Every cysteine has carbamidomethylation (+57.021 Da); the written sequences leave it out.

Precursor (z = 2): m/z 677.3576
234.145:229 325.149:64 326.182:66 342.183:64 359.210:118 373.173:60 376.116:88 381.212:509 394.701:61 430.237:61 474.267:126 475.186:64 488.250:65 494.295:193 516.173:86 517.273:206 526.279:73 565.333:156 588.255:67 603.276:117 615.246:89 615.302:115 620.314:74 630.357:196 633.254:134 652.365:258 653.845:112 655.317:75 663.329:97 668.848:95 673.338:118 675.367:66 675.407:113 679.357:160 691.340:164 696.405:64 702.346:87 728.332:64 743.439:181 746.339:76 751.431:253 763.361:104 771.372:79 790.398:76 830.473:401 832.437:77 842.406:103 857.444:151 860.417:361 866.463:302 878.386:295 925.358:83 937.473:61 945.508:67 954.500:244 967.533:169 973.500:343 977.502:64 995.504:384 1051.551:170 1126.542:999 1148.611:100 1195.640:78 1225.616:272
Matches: {"KVMEDVSAIFSK": 0.99}
Calculated mass: 1352.7010 Da; Precursor mass error: -0.3 ppm; Share of listed intensity explained: 52%; Bonds covered: 10 of 11; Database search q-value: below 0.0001
Fragment annotation: 234.145 y(2) | 381.212 y(3) | 494.295 y(4) | 565.333 y(5) | 652.365 y(6) | 751.431 y(7) | 866.463 y(8) | 995.504 y(9) | 1126.542 y(10) | 1225.616 y(11) | 359.210 b(3) | 488.250 b(4) | 603.276 b(5) | 702.346 b(6) | 860.417 b(8) | 973.500 b(9) | 342.183 b(3)-17 | 771.372 b(7)-18 | 842.406 b(8)-18 | 945.508 a(9) | 668.848 parent-17^2 | 373.173 internal DVSA | 376.116 internal MED | 475.186 internal VMED

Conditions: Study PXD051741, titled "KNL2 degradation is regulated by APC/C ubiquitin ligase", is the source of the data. Sample species: Arabidopsis thaliana. Experimental condition: extract: IgG bead affinity purification, in-gel tryptic digest. The proteins had been digested by trypsin. MS used: maXis.